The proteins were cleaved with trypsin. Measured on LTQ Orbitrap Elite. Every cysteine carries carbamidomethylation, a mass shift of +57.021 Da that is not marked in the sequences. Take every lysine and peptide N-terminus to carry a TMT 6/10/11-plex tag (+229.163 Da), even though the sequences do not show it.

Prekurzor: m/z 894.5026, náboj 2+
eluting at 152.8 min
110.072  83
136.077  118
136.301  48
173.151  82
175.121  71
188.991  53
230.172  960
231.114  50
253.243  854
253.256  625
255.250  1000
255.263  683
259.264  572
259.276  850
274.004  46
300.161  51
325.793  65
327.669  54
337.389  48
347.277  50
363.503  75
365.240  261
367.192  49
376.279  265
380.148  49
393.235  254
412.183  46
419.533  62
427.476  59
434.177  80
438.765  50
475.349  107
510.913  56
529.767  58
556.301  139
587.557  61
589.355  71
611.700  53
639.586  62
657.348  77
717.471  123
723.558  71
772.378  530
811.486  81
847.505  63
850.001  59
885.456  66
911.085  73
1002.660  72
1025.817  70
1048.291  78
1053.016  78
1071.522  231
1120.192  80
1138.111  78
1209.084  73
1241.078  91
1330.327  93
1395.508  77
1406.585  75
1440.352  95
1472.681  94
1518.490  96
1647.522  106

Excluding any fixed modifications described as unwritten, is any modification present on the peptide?
No, none to report.

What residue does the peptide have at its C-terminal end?
Lysine, i.e. K.

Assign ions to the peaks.
136.077 is imm(Y), 230.172 is tag ion, 365.240 is a1, 376.279 is y1, 380.148 is int YTD, 393.235 is b1, 475.349 is y2, 556.301 is b2, 657.348 is b3, 717.471 is y4, 772.378 is b4, 885.456 is b5, 1071.522 is b7

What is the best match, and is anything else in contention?
YYTDLADELVK
Reliability: 90%
Runners-up: none

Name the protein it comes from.
Pyruvate carboxylase (MGAL_10B041924, A0A8B6G4G5), residues 288 to 298.